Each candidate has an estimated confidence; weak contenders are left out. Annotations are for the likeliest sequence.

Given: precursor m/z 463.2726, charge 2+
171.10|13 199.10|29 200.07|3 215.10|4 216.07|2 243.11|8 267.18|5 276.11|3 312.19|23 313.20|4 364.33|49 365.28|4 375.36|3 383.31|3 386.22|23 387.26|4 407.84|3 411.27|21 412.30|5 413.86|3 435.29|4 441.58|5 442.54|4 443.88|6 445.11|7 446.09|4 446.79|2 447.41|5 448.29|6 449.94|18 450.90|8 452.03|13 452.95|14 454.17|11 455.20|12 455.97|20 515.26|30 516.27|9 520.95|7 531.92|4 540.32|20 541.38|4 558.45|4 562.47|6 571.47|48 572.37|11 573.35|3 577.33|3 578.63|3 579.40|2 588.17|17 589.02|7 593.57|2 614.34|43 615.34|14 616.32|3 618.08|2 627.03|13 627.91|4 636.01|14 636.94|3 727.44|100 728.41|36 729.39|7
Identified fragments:
mz,ion
386.22,y3
515.26,y4
614.34,y5
727.44,y6
364.33,y6++
199.10,b2
312.19,b3
411.27,b4
540.32,b5
171.10,a2
383.31,a4
387.26,y3 isotope
412.30,b4 isotope
516.27,y4 isotope
541.38,b5 isotope
615.34,y5 isotope
728.41,y6 isotope
Interpretation: VVIVEPNR
Assignment confidence: probable, 90%
Modifications: none; Chemical formula: C41H72N12O12; Mass error: -9.3 ppm; Explained intensity: 55%; Backbone bonds with an ion: 4 of 7; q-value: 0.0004; Precursor neutral mass: 924.531 Da; Stretches of unproven order: P6-R8

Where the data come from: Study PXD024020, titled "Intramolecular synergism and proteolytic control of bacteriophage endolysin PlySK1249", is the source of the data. The study covers Streptococcus agalactiae FSL S3-026 and Streptococcus dysgalactiae subsp. equisimilis SK1249. The study examines how the multidomain architecture of the Streptococcus dysgalactiae phage endolysin PlySK1249 (amidase, LysM binding and CHAP endopeptidase domains) contributes to lysis and how host cell wall proteases cleave it. LC-MS/MS was used for three purposes: peptidoglycan digests from the full enzyme and truncated constructs, gel bands of proteolysed endolysin, and size-exclusion fractions of a cell wall protein extract, to identify the proteases. Enzyme: trypsin. Expect fragment mass errors of up to 0.5 m/z.